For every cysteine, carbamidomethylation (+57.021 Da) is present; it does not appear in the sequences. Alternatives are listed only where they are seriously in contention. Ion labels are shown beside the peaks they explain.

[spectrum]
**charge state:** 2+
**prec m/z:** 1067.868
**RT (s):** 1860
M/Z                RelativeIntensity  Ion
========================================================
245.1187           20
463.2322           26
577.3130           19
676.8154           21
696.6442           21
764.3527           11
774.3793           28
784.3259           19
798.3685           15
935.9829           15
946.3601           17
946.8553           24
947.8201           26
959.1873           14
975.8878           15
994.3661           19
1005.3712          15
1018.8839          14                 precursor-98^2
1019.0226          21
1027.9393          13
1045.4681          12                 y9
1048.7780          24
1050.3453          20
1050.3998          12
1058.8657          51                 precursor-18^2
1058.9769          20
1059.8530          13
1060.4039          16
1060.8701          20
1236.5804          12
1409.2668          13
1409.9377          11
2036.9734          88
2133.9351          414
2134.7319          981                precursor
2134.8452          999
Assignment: NQDY[Phospho]Y[Phospho]DMESMVHADTR (50%); or anything else (50%)
Observed mass: 2133.721 Da

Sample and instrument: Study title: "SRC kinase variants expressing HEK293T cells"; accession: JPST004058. The biological source of the sample is Homo sapiens. Conditions of this sample: strain: HEK293T; material: cell lysate; extract: TiO2 phosphopeptide enrichment. The digestion used trypsin.